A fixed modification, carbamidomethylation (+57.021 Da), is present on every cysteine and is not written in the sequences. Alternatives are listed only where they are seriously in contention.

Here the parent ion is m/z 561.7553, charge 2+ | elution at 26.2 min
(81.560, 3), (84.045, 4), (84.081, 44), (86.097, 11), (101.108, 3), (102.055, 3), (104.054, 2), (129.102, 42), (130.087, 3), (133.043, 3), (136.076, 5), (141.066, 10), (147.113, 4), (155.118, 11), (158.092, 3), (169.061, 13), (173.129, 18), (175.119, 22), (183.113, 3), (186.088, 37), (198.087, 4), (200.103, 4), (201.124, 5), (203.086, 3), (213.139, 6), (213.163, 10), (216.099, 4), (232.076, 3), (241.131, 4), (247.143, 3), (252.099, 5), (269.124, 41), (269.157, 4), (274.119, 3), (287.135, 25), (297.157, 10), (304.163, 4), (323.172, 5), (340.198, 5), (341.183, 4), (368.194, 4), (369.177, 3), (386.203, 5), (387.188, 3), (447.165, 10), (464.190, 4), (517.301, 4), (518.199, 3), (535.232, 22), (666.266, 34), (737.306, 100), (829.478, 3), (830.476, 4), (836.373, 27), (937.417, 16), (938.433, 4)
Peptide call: ANTVAMACER
How sure: near certain, 99%
Precursor error: +0.3 ppm | Cleavages seen: 8 of 9 | Measured neutral mass: 1121.496 Da
Fragment assignments: imm. E-H2O (84.045), imm. E (102.055), imm. M (104.054), imm. C(cam) (133.043), a2 (158.092), b2-NH3 (169.061), TV-CO internal (173.129), y1 (175.119), TV-H2O internal (183.113), b2 (186.088), NT-H2O internal (198.087), TV internal (201.124), AM internal (203.086), NT internal (216.099), AC internal (232.076), b3-H2O (269.124), AMA internal (274.119), b3 (287.135), y2 (304.163), b4-H2O (368.194), b4-NH3 (369.177), b4 (386.203), y3-NH3 (447.165), y3 (464.190), y4-NH3 (518.199), y4 (535.232), y5 (666.266), y6 (737.306), y7 (836.373), y8 (937.417)

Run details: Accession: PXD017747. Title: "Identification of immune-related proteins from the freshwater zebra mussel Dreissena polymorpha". The biological source of the sample is Dreissena polymorpha. The digesting enzyme was trypsin. Note that the instrument was Q Exactive HF.